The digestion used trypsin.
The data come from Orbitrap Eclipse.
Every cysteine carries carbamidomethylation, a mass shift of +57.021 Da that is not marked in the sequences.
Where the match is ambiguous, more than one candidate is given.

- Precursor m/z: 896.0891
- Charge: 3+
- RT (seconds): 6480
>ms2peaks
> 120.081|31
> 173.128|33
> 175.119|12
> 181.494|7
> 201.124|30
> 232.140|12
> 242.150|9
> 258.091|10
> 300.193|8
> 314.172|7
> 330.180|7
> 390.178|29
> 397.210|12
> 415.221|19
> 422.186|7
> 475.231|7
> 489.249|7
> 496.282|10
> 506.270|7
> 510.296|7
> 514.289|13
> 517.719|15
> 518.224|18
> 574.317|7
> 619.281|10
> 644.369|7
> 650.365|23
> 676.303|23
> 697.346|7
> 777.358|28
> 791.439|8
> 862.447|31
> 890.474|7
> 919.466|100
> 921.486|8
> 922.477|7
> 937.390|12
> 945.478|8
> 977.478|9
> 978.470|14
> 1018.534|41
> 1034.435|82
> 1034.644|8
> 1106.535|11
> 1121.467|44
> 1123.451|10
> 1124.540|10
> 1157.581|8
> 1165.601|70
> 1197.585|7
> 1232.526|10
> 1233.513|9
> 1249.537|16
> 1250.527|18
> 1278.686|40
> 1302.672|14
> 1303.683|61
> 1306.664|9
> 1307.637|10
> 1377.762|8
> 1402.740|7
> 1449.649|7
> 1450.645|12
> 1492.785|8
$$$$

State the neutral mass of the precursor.
The expression (m/z − 1.00728) × 3 evaluates to 2685.245 Da.

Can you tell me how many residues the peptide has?
The peptide is 27 residues long.

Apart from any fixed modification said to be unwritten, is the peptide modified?
No modifications to list.

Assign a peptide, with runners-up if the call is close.
SLFSGGPSPFFLSLQSPCTGGSGGEGR [99%]

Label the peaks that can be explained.
175.12: y1, 232.14: y2, 475.23: y5, 619.28: y7, 676.30: y8, 777.36: y9, 937.39: y10, 1034.44: y11, 517.72: y11^2, 1121.47: y12, 1249.54: y13, 1449.65: y15, 201.12: b2, 977.48: b10, 1124.54: b11, 330.18: b3-18, 1106.54: b11-18, 1306.66: b13-18, 173.13: a2, 120.08: imm(F), 518.22: y11^2 M+1, 1450.65: y15 M+1
Likely co-fragmented peptide: TVVDVIFVGPDGSALFR [z=2] - 300.19: b3, 415.22: b4, 514.29: b5, 650.37: y6, 862.45: y8, 919.47: y9, 1018.53: y10, 1165.60: y11, 1278.69: y12, 1377.76: y13, 1492.79: y14